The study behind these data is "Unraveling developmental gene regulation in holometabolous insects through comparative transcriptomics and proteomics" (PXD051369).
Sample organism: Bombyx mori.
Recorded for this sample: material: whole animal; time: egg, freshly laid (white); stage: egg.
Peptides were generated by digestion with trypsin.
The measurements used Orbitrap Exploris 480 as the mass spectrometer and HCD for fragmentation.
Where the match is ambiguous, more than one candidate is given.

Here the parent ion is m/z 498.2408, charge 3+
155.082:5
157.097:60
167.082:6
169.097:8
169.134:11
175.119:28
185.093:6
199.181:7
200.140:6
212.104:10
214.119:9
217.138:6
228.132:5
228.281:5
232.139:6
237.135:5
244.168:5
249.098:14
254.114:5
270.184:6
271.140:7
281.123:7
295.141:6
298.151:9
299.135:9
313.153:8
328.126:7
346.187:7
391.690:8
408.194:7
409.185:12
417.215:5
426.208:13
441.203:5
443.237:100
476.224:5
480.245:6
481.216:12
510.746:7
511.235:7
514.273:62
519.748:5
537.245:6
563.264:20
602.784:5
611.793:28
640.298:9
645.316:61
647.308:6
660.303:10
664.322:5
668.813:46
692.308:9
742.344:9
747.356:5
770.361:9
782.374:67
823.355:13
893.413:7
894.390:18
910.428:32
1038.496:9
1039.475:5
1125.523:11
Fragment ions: 155.082 [internal GP] | 157.097 [b2+] | 167.082 [internal PS-H2O] | 169.097 [internal AP] | 175.119 [y1+] | 185.093 [internal PS] | 212.104 [internal GGP] | 214.119 [b3+] | 271.140 [b4+] | 295.141 [internal PSQ-H2O] | 299.135 [internal GGPS] | 313.153 [internal PSQ] | 346.187 [y3+] | 391.690 [y7++] | 426.208 [y4-NH3+] | 443.237 [y4+] | 481.216 [b10-H2O++] | 511.235 [y9-NH3++] | 514.273 [y5+] | 519.748 [y9++] | 563.264 [y10++] | 602.784 [b13++] | 611.793 [y11++] | 640.298 [y12++] | 645.316 [y6+] | 660.303 [y13-NH3++] | 668.813 [y13++] | 782.374 [y7+] | 893.413 [y8-NH3+] | 910.428 [y8+] | 1038.496 [y9+] | 1125.523 [y10+]
Best match: GVGGPSQQHMAPGNR - 0.99
PTMs: none; Formula: C60H97N23O20S; Error: +0.3 ppm; Intensity explained: 74%; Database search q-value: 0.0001; Protein match: Sm protein B (778458, Q2F5W1); Protein positions: 129-143; Species: Bombyx mori; Observed mass: 1491.701 Da; Order not fixed by the main ion series: G1-V2